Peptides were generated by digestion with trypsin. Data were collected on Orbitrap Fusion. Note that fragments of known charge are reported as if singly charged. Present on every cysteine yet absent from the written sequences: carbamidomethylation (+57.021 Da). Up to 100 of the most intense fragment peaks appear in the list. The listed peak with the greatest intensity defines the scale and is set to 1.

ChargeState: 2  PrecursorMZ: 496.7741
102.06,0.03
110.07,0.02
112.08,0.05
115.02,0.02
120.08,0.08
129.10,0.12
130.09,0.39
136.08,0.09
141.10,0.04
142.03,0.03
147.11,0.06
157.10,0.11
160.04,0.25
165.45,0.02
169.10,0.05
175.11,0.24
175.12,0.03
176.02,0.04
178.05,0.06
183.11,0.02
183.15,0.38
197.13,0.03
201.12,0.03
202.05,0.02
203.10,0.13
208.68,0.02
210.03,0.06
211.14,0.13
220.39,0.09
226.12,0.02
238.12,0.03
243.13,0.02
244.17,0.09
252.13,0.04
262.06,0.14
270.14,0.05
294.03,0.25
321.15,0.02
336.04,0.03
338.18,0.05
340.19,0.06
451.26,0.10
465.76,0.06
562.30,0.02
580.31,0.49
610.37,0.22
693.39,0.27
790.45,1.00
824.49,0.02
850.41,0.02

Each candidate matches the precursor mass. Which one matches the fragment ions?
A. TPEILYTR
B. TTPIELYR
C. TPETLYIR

Choice B (TTPIELYR).

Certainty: confident
What each peak is:
175.12,y1
338.18,y2
451.26,y3
580.31,y4
693.39,y5
790.45,y6
203.10,b2
321.15,y2-17
562.30,y4-18
175.11,a2
183.15,internal-PI-28
211.14,internal-PI
243.13,internal-IE
340.19,internal-PIE
102.06,imm E
136.08,imm Y